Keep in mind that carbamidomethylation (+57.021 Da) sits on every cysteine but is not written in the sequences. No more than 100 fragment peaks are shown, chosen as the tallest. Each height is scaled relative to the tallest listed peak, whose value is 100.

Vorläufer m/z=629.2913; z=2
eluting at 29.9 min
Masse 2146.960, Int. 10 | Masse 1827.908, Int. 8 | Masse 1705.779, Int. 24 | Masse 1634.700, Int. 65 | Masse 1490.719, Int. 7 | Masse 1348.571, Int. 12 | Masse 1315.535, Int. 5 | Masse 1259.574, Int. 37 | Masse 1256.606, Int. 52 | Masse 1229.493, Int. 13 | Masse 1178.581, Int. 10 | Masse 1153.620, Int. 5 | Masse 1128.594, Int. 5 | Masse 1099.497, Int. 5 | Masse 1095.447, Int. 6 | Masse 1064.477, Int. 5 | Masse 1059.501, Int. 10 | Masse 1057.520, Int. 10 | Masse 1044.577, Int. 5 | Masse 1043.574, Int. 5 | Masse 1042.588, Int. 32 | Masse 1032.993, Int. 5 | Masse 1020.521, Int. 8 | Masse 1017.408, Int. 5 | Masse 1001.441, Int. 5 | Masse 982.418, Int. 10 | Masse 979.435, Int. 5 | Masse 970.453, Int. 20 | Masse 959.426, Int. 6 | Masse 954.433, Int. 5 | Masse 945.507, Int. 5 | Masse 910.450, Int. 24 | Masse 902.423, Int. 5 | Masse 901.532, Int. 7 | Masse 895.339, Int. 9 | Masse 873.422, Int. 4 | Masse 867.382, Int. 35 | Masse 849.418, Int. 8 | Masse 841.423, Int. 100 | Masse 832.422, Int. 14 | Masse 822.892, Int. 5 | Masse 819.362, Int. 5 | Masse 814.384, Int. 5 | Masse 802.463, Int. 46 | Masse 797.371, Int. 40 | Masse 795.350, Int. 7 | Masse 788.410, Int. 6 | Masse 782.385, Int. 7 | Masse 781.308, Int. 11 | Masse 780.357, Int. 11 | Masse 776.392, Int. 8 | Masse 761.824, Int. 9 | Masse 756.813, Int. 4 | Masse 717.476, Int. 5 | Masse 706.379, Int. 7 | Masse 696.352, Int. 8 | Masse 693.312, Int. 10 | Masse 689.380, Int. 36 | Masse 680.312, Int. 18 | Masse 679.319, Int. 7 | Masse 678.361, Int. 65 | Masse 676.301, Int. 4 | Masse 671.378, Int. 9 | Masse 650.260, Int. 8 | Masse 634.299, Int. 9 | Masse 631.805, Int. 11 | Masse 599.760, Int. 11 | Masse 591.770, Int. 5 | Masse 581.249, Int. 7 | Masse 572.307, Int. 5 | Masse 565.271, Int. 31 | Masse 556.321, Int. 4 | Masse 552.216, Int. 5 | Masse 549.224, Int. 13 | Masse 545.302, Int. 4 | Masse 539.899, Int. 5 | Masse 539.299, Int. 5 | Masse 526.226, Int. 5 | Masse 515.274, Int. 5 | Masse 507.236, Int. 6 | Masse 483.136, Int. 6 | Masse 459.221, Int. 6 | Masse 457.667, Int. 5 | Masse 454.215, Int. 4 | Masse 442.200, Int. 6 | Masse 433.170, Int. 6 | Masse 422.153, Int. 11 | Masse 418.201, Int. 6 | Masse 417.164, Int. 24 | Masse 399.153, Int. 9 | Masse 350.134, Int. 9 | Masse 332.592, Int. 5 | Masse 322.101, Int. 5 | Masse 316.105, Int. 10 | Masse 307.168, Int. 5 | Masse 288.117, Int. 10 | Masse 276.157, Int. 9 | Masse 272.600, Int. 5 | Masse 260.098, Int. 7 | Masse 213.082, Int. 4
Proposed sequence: TGEEYLFENR
Assignment confidence: 0.99
Not ruled out: nothing close
Mods: none; Calculated monoisotopic mass: 1256.5673 Da; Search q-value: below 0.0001
Matched peaks:
418.201 y3
565.271 y4
678.361 y5
841.423 y6
970.453 y7
1099.497 y8
288.117 b3
417.164 b4
693.312 b6
399.153 b4-H2O
422.153 internal EEY
Probably mixed in: SDFIYDGDVTK, 2+, precursor 630.29. Ions: b3 350.134, y6 634.299, y8 910.450, y9 1057.520

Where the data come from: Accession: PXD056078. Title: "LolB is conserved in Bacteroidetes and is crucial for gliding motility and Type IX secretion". Species sampled: Flavobacterium johnsoniae. The proteins underwent trypsin digestion. The mass spectrometer used for acquisition was timsTOF Pro.